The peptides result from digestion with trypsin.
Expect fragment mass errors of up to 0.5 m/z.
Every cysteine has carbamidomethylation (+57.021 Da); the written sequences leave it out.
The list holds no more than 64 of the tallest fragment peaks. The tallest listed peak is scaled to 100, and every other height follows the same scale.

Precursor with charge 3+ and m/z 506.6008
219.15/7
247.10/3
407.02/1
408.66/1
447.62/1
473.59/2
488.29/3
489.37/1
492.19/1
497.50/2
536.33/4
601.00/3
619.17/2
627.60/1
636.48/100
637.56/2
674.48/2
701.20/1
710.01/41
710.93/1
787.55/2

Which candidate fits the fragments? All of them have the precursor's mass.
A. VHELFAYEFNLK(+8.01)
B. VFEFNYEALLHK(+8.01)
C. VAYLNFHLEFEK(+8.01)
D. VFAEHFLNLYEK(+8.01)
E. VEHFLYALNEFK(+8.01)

Answer: D
Matching the b and y ions to the spectrum gives 1 for A, 4 for B, 4 for C, 8 for D and 1 for E.

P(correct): 99%
Matched peaks: 636.48 is y10 2+; 710.01 is y11 2+; 219.15 is a2; 601.00 is y9 2+; 247.10 is b2; 674.48 is y5; 787.55 is y6